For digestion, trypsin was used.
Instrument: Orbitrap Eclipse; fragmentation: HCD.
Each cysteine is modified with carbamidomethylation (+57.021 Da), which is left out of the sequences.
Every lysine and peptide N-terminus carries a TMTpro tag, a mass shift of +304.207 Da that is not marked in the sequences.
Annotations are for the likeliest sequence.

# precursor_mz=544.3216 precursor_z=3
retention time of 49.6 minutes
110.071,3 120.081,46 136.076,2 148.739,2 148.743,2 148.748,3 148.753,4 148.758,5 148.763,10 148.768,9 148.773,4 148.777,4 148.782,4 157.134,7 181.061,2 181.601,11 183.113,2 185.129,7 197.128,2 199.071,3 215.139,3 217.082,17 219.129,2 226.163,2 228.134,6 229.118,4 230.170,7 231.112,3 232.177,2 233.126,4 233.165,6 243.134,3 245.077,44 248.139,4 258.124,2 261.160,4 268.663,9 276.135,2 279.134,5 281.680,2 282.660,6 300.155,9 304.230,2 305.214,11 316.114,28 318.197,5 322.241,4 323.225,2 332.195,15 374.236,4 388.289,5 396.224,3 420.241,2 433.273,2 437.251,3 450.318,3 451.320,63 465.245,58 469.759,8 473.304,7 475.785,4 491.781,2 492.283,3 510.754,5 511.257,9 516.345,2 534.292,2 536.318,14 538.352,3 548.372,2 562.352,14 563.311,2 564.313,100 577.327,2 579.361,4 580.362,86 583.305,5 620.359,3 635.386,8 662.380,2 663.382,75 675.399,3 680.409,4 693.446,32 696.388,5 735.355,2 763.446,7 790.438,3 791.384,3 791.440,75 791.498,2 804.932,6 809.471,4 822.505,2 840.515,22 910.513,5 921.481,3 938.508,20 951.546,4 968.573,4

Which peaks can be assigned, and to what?
- 451.320: y1 +K
- 226.163: y1++
- 580.362: y2 +E
- 693.446: y3 +L
- 840.515: y4 +F
- 968.573: y5 +Q
- 465.245: b1 +C
- 564.313: b2 +V
- 663.382: b3 +V
- 791.440: b4 +Q
- 938.508: b5 +F
- 562.352: y2-H2O
- 281.680: y2-H2O++
- 822.505: y4-H2O
- 951.546: y5-NH3
- 475.785: y5-H2O++
- 921.481: b5-NH3
- 437.251: a1
- 536.318: a2
- 635.386: a3
- 763.446: a4
- 910.513: a5
- 215.139: int. LE-CO
- 228.134: int. VQ
- 233.165: int. FL-CO
- 243.134: int. LE
- 248.139: int. QF-CO
- 261.160: int. FL
- 276.135: int. QF
- 120.081: F immonium
- 305.214: tag ion

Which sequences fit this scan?
* CVVQFLEK [confident]

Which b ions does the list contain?
b1, b2, b3, b4 and b5.

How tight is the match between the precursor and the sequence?
+1.2 ppm, based on a calculated m/z of 544.3209.